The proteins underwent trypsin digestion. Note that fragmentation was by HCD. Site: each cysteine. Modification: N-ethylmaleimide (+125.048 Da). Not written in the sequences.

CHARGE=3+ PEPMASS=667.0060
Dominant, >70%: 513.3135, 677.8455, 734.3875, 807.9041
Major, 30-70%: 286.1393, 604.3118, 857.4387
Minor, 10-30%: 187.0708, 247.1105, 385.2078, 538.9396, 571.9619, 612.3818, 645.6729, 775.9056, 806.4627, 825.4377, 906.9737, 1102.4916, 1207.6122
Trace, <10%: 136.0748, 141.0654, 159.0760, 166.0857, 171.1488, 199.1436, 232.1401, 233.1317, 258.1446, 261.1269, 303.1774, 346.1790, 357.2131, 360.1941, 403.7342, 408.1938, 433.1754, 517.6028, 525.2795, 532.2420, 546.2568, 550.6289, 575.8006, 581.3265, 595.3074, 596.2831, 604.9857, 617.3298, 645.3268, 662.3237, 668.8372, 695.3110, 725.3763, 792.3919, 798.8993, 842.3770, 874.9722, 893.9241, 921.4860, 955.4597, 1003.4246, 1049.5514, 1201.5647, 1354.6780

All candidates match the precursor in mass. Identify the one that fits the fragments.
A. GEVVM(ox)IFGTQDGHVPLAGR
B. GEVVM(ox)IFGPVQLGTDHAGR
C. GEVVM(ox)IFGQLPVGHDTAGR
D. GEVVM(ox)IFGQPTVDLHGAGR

It is A, GEVVM(ox)IFGTQDGHVPLAGR.

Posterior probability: 99%
Annotated peaks: a2 (159.0760) | internal-VV-CO (171.1488) | b2 (187.0708) | internal-VV (199.1436) | y2 (232.1401) | internal-M(ox)I-CO (233.1317) | internal-VM(ox) (247.1105) | a3 (258.1446) | internal-M(ox)I (261.1269) | b3 (286.1393) | y3 (303.1774) | internal-VVM(ox) (346.1790) | a4 (357.2131) | internal-VM(ox)I (360.1941) | b4 (385.2078) | y8^2 (403.7342) | internal-M(ox)IF (408.1938) | y5 (513.3135) | y10^2 (525.2795) | b5 (532.2420) | y16^3 (571.9619) | y11^2 (575.8006) | b6-CH4SO (581.3265) | y12-H2O^2 (595.3074) | y12^2 (604.3118) | y17^3 (604.9857) | y6 (612.3818) | a6 (617.3298) | b6 (645.3268) | prec-CH4SO^3 (645.6729) | y13-H2O^2 (668.8372) | y13^2 (677.8455) | y14-H2O^2 (725.3763) | y14^2 (734.3875) | y15-CH4SO^2 (775.9056) | b7 (792.3919) | y15-H2O^2 (798.8993) | y8 (806.4627) | y15^2 (807.9041) | y16-CH4SO^2 (825.4377) | y16^2 (857.4387) | y17-CH4SO^2 (874.9722) | y17^2 (906.9737) | y9 (921.4860) | y10 (1049.5514) | y12 (1207.6122) | y13 (1354.6780)